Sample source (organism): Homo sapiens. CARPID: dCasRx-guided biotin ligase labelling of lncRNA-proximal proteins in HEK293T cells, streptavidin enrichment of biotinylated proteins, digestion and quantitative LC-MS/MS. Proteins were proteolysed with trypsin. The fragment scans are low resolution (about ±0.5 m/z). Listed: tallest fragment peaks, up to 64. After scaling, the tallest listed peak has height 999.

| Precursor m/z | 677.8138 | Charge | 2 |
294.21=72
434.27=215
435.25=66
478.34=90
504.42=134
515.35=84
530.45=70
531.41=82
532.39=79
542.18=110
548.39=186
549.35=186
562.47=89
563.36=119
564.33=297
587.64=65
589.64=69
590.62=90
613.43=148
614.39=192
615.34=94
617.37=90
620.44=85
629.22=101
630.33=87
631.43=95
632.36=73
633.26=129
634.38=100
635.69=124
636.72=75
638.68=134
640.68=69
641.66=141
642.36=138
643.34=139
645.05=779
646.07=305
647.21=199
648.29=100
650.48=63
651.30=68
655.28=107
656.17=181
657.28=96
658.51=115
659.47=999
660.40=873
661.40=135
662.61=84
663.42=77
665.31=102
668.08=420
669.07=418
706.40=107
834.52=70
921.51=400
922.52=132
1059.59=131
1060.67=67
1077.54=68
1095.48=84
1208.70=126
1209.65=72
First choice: YRNEENDSSLK
Estimated probability: 99%
PTMs: none | Molecular formula: C55H87N17O23 | Precursor error: -2.2 ppm | Matched intensity: 15% | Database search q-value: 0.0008 | Protein's organism: Homo sapiens | Residues the ladder does not order: Y1-N3, E5-N6, D7-S9
Peak labels:
921.51: y8
434.27: b3 or y4
548.39: b9(2+)
549.35: y5
922.52: y8 isotope
1208.70: b10
563.36: b4
1095.48: b9
1209.65: b10 isotope
1077.54: b9-18